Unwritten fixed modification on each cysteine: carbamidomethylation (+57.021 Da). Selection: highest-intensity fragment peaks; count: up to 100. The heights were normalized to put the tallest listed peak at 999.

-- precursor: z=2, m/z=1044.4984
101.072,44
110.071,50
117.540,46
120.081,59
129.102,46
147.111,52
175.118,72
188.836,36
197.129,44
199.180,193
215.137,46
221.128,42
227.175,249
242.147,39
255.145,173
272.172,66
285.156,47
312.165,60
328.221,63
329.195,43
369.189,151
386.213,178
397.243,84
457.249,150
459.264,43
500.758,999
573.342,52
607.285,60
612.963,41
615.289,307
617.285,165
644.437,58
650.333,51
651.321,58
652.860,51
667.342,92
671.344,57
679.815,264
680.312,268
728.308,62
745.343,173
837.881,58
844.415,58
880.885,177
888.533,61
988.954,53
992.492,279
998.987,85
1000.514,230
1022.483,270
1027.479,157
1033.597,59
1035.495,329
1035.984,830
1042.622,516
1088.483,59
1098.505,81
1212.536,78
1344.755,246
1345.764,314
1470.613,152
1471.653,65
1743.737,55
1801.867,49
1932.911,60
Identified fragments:
m/z 175.118: y1+
m/z 272.172: y2+
m/z 329.195: y3+
m/z 386.213: y4+
m/z 457.249: y5+
m/z 617.285: y6+
m/z 745.343: y7+
m/z 844.415: y8+
m/z 1000.514: y9+
m/z 500.758: y9++
m/z 615.289: y11++
m/z 679.815: y12++
m/z 880.885: y15++
m/z 227.175: b2+
m/z 328.221: b3+
m/z 1088.483: b9+
m/z 255.145: y2-NH3+
m/z 312.165: y3-NH3+
m/z 369.189: y4-NH3+
m/z 728.308: y7-NH3+
m/z 1098.505: y10-NH3+
m/z 1212.536: y11-NH3+
m/z 1470.613: y13-NH3+
m/z 1743.737: y15-NH3+
m/z 397.243: b4-H2O+
m/z 199.180: a2+
m/z 1035.495: prec-H2O++
m/z 1035.984: prec-NH3++
m/z 197.129: int LT-H2O
m/z 215.137: int LT
m/z 101.072: immonium Q
m/z 680.312: y12++ M+1
Proposed peptide: ILTSWEENDRVQCAGGPR (99%)
Mods: only the fixed ones; Chemical formula: C87H138N28O30S; Calculated mass: 2086.9854 Da; Matched intensity: 64%; From protein: Serine/threonine-protein phosphatase 6 regulatory subunit 1 (PPP6R1, Q9UPN7); Taxon: Homo sapiens; Neutral mass: 2086.982 Da

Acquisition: Sample source (organism): Homo sapiens. Experimental condition: run type: fraction series; strain: HCCLM3; material: cells; health: hepatocellular carcinoma; method: Q Exactive, data-dependent LC-MS/MS. The peptide ions were fragmented by HCD.